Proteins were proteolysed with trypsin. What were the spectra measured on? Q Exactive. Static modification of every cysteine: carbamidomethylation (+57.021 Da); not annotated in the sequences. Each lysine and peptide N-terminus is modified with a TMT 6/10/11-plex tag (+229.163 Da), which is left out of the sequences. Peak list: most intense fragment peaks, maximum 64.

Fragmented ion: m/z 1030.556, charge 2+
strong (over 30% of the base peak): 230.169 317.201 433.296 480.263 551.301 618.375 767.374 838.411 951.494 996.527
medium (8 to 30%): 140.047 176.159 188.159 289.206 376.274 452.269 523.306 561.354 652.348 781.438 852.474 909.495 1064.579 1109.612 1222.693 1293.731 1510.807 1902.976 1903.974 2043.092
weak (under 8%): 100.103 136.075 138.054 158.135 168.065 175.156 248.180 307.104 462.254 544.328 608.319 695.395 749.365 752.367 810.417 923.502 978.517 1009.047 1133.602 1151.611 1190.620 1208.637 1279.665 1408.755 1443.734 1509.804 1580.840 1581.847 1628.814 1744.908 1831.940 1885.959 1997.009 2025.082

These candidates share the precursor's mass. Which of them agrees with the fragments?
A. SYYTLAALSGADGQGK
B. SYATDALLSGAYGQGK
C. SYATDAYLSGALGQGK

Candidate B: SYATDALLSGAYGQGK.

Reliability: 0.99
Interpreted peaks:
230.169: whole tag
767.374: b5+
838.411: b6+
433.296: y2+
951.494: b7+
317.201: b1+
996.527: y8+
618.375: y4+
480.263: b2+
551.301: b3+
909.495: y7+
781.438: y5+
1109.612: y9+
376.274: y1+
1064.579: b8+
1293.731: y11+
652.348: b4+
452.269: a2+
561.354: y3+
289.206: a1+
523.306: a3+
852.474: y6+
1222.693: y10+
1279.665: b11+
1151.611: b9+
923.502: a7+
136.075: imm Y
462.254: b2-H2O+
1509.804: y13+
1408.755: y12+
544.328: y3-NH3+
1208.637: b10+
749.365: b5-H2O+
1190.620: b10-H2O+
810.417: a6+
1580.840: y14+
1133.602: b9-H2O+
978.517: y8-H2O+